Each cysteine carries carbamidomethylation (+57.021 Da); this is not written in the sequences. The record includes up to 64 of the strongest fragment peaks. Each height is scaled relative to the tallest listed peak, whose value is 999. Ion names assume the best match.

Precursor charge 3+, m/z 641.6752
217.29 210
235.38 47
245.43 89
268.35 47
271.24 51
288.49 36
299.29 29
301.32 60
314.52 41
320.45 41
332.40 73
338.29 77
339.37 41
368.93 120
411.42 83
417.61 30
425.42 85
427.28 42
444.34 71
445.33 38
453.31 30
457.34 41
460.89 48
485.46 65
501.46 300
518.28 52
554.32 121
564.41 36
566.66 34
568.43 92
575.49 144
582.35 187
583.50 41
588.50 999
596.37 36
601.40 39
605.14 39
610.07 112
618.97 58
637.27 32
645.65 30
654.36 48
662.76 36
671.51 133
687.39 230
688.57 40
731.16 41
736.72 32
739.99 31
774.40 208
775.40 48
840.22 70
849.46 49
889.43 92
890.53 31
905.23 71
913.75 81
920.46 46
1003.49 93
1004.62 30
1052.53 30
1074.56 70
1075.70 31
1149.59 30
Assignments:
- a_2, 217.29
- y_2-NH3, 271.24
- b_3, 332.40
- b_7²⁺, 368.93
- b_8²⁺, 425.42
- y_4, 444.34
- b_9²⁺, 460.89
- y_5, 501.46
- b_5-H2O, 564.41
- b_11²⁺, 575.49
- b_5, 582.35
- b_5 13C, 583.50
- y_6, 588.50
- b_12-H2O²⁺, 610.07
- b_12²⁺, 618.97
- y_14²⁺, 671.51
- y_7, 687.39
- y_7 13C, 688.57
- y_15²⁺, 739.99
- y_8, 774.40
- y_8 13C, 775.40
- y_17²⁺, 840.22
- b_8, 849.46
- y_9, 889.43
- y_9 13C, 890.53
- y_18²⁺, 913.75
- b_9, 920.46
- y_10, 1003.49
- y_10 13C, 1004.62
- y_11, 1074.56
- y_11 13C, 1075.70
- b_11, 1149.59
Match: PFSLHPGLANDSVSGGVIR [0.99]
Modifications: none; Calculated monoisotopic mass: 1922.0010 Da; Explained intensity: 71%; Bond coverage: 14 of 18; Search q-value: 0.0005; Organism: Bacillus subtilis; Termini: one end was not made by the enzyme

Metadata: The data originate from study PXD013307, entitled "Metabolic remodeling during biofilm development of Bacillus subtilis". The sample was prepared from Bacillus subtilis subsp. subtilis NCIB 3610 = ATCC 6051 = DSM 10. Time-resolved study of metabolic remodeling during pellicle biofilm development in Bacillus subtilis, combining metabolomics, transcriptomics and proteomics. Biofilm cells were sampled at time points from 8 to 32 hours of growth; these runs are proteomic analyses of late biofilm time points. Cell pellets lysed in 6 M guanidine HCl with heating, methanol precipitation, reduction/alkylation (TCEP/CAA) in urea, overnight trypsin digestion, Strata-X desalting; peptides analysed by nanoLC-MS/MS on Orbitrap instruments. Sample details: strain: NCIB 3610; material: pellicle biofilm cells; time: 32 h. Proteins were digested with trypsin. Frag. method: HCD. Fragment masses are of low resolution, good to about 0.5 m/z.